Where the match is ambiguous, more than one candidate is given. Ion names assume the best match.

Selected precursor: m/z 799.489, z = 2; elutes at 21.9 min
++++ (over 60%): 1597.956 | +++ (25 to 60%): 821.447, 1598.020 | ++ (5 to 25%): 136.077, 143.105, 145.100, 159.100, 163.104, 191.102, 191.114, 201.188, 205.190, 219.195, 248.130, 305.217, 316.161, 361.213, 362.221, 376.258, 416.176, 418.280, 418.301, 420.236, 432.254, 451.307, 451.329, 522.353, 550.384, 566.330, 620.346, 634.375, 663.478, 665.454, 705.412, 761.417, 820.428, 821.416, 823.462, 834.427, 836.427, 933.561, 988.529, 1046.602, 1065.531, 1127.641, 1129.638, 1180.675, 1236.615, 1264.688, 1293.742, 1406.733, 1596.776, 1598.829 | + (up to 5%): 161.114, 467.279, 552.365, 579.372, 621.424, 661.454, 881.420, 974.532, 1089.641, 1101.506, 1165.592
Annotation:
b1: 418.301
y2: 552.365
b3: 634.375
y3: 665.454
b4: 705.412
b7: 1046.602
b8-H2O: 1129.638
y8: 1180.675
ID: (+304.21)-LSEAEVLTK(+304.21) - 0.90
Mods: an iTRAQ 8-plex tag on the N-terminus and an iTRAQ 8-plex tag on K9
Share of listed intensity explained: 7%
Cleavages seen: 5 of 8
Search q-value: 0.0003
From protein: protein disulfide-isomerase (Ahy_A07g037335, A0A444Y916)
Location: 71-79
Species: Arachis hypogaea
Measured neutral mass: 1596.963 Da
Residues the ladder does not order: S2-E3, E5-V6, T8-K9

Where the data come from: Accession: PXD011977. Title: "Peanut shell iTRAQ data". The sample was taken from Arachis hypogaea. Conditions of this sample: run type: fraction series; material: shell; extract: high-pH reversed-phase peptide fraction; itraq channels: mixed treatment conditions. The digest was prepared with trypsin. Spectrometer: TripleTOF 5600.